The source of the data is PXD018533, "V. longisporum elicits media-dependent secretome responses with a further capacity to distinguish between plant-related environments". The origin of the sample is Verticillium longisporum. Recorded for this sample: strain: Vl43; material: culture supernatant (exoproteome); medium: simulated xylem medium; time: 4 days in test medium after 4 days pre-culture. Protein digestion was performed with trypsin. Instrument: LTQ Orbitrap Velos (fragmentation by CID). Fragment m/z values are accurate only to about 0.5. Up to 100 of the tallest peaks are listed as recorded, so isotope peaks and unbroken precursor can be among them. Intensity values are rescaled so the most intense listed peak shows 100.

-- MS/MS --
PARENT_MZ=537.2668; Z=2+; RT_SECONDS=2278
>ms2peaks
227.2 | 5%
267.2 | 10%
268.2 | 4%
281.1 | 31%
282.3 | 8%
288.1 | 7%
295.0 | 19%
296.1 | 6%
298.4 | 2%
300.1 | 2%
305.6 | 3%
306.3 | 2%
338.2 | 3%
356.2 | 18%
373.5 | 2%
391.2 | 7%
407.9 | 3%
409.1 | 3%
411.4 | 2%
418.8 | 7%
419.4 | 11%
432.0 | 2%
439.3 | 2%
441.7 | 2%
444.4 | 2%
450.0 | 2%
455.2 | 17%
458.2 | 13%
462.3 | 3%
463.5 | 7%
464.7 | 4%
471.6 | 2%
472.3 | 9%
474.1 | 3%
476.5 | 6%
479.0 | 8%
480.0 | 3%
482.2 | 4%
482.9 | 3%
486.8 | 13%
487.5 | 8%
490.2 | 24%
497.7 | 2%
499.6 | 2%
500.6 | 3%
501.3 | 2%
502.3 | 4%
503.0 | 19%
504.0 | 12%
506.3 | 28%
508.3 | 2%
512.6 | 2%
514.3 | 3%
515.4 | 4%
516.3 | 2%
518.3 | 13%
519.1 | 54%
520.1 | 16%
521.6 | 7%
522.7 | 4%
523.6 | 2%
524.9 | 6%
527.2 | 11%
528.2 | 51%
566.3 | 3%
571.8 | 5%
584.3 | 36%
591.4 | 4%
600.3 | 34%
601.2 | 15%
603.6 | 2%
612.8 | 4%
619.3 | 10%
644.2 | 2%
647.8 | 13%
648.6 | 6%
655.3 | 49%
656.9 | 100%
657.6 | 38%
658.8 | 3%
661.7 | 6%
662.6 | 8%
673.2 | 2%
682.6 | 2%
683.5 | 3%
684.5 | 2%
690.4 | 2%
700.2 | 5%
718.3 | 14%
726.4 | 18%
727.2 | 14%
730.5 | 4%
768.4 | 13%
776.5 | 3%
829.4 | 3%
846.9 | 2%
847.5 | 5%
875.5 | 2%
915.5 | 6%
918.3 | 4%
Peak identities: y2 +AH 227.2 | y3 +E 356.2 | y4 +V 455.2 | y5 +E 584.3 | y6 +A 655.3 | y7 +L 768.4 | y8 +F 915.5 | y8++ 458.2 | b5 490.2 | b6 +E 619.3 | b7 +V 718.3 | b8 +E 847.5 | y5-H2O 566.3 | b3-H2O 288.1 | b5-H2O 472.3 | b8-H2O 829.4 | a4 391.2 | a5 462.3 | parent-H2O++ 528.2
What it could be:
* GTFLAEVEAH | 99%
Mods: none | Formula: C48H72N12O16 | Precursor mass error: +0.1 ppm | Explained intensity: 30% | Backbone bonds with an ion: 7 of 9 | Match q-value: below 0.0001 | Measured neutral mass: 1072.519 Da | Residues the ladder does not order: G1-T2, A9-H10